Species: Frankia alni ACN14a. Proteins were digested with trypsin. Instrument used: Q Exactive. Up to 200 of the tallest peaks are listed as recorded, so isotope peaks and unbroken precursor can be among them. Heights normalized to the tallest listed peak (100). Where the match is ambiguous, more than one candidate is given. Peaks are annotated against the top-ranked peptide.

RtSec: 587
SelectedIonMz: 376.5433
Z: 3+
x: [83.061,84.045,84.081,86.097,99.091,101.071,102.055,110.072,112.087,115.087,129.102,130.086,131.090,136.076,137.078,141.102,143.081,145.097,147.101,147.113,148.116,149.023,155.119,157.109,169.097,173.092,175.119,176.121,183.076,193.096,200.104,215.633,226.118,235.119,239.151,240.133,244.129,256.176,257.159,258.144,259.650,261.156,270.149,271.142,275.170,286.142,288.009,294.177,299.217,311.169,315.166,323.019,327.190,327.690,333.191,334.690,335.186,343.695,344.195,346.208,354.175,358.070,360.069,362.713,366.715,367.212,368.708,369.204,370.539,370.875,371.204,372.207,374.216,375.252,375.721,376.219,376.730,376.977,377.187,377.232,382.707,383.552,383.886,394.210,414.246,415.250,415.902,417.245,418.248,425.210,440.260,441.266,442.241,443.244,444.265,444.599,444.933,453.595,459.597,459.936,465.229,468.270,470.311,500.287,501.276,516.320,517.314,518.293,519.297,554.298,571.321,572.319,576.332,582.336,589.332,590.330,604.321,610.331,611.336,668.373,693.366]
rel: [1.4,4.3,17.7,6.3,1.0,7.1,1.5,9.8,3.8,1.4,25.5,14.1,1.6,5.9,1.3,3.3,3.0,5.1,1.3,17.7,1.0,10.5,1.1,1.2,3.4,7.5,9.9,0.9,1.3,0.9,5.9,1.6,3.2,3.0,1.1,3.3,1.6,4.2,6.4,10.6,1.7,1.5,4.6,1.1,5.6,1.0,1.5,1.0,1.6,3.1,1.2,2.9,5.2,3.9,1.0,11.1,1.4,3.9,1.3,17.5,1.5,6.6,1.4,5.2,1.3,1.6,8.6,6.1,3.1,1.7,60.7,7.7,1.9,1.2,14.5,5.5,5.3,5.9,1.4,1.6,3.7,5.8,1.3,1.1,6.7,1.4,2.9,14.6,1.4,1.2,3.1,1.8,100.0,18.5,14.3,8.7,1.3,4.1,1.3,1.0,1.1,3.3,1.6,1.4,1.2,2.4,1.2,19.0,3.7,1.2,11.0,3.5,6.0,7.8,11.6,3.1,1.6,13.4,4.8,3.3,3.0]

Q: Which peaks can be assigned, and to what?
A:
| m/z | ion |
|---|---|
| 84.05 | imm(Q-NH3) |
| 84.08 | imm(K-NH3) |
| 101.07 | imm(Q) |
| 112.09 | imm(R-NH3) |
| 115.09 | int AA-CO |
| 129.10 | y1-H2O+ |
| 130.09 | y1-NH3+ |
| 131.09 | y1-NH3+ isotope |
| 141.10 | int AP-CO |
| 143.08 | int AA |
| 145.10 | int AT-CO |
| 147.11 | y1+ |
| 148.12 | y1+ isotope |
| 169.10 | int AP |
| 173.09 | int AT |
| 200.10 | int AQ |
| 226.12 | int ATA-H2O |
| 239.15 | b2-NH3+ |
| 240.13 | int APA |
| 244.13 | int ATA |
| 256.18 | b2+ |
| 257.16 | y2-H2O+ |
| 258.14 | y2-NH3+ |
| 259.65 | y5++ |
| 270.15 | b5++ |
| 271.14 | int AAQ |
| 275.17 | y2+ |
| 286.14 | int VDA |
| 315.17 | int ATAA |
| 334.69 | y7-H2O++ |
| 343.70 | y7++ |
| 344.20 | y7++ isotope |
| 346.21 | y3+ |
| 354.18 | b3-NH3+ |
| 370.54 | parent-H2O+++ |
| 370.88 | parent-H2O+++ isotope |
| 371.20 | b3+ |
| 372.21 | b3+ isotope |
| 382.71 | b8-H2O++ |
| 414.25 | a4+ |
| 415.25 | a4+ isotope |
| 417.25 | y4+ |
| 418.25 | y4+ isotope |
| 425.21 | b4-NH3+ |
| 442.24 | b4+ |
| 443.24 | b4+ isotope |
| 500.29 | y5-H2O+ |
| 518.29 | y5+ |
| 519.30 | y5+ isotope |
| 571.32 | y6-H2O+ |
| 572.32 | y6-H2O+ isotope |
| 582.34 | a6+ |
| 589.33 | y6+ |
| 590.33 | y6+ isotope |
| 610.33 | b6+ |
| 611.34 | b6+ isotope |
| 668.37 | y7-H2O+ |
| 693.37 | b7-H2O+ |

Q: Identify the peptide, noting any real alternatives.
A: RVDAPATAAQK
Est. probability: 0.99
Close rivals: nothing close

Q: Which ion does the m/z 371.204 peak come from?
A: The ion observed at m/z 371.204 is b3+. It represents the first 3 residues (RVD), charge 1+.

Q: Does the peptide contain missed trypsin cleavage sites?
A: 1; cleavage was missed after R1.